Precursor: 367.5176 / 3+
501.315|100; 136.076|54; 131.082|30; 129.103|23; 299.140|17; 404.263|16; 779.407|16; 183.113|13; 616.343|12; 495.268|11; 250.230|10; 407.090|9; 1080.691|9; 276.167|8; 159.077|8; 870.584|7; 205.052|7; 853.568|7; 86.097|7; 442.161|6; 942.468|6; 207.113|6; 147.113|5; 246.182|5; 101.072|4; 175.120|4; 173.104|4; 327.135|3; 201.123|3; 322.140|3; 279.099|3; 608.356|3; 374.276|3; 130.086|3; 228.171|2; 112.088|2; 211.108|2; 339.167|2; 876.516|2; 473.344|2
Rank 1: SAYYDPKTR (secure, 99%)
Precursor error: +1.0 ppm
Cleavages seen: 7 of 8
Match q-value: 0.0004
Precursor neutral mass: 1099.531 Da
Residues whose order the peaks leave open: S1-A2
Fragment matches:
501.315 y4
136.076 imm(Y)
131.082 a2
299.140 internal YY-CO
404.263 y3
779.407 y6
616.343 y5
276.167 y2
159.077 b2
442.161 internal YYD
942.468 y7
175.120 y1
327.135 internal YY
322.140 b3
279.099 internal YD
112.088 imm(R-NH3)

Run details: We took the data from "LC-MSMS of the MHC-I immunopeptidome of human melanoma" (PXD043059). The sample was sourced from Homo sapiens. Sample details: extract: MHC class I immunoprecipitated peptides. Enzyme field: none; sample not digested. Spectra from orbitrap.